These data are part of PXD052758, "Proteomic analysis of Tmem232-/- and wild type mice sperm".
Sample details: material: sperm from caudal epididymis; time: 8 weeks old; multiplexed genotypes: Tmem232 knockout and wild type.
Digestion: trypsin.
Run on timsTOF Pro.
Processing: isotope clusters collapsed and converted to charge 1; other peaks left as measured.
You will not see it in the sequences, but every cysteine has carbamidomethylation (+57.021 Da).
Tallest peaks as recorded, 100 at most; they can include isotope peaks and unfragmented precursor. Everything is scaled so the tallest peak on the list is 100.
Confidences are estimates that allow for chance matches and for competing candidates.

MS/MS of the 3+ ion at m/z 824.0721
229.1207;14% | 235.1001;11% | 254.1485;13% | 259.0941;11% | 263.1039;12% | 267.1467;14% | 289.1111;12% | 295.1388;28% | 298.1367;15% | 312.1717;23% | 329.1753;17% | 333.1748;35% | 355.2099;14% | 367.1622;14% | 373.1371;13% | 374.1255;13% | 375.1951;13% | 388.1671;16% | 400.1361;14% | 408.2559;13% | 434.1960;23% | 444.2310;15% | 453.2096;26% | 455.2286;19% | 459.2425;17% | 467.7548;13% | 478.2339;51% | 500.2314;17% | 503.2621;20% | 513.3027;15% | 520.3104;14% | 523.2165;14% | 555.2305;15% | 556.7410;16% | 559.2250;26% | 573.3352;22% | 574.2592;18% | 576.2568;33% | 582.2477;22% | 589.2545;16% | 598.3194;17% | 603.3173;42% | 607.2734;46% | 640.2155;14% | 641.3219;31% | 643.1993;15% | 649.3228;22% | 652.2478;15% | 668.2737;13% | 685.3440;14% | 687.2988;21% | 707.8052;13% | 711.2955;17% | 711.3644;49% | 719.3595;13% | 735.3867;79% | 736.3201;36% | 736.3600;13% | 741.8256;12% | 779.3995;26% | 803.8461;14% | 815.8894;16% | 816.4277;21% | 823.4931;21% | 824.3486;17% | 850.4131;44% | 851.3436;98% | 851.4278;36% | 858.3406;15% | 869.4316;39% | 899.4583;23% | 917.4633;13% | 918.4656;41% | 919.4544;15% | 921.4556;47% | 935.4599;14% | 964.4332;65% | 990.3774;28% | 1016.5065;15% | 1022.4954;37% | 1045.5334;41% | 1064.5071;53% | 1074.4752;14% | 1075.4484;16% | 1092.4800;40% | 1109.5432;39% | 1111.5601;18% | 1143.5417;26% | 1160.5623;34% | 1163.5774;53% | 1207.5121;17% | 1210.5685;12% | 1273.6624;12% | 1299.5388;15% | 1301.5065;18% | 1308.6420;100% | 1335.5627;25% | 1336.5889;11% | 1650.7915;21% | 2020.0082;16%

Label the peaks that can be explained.
267.1467 a_2; 295.1388 b_2; 312.1717 y_2; 453.2096 b_4; 459.2425 y_3; 711.3644 PQKEEV internal; 735.3867 y_5; 850.4131 y_6; 917.4633 b_8-H2O; 921.4556 y_7; 935.4599 b_8; 1022.4954 y_8; 1064.5071 b_9; 1092.4800 y_9-NH3; 1109.5432 y_9; 1163.5774 b_10; 1210.5685 y_10

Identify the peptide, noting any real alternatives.
FFASPQKEEVPTSTADYIFHR
How sure: 99%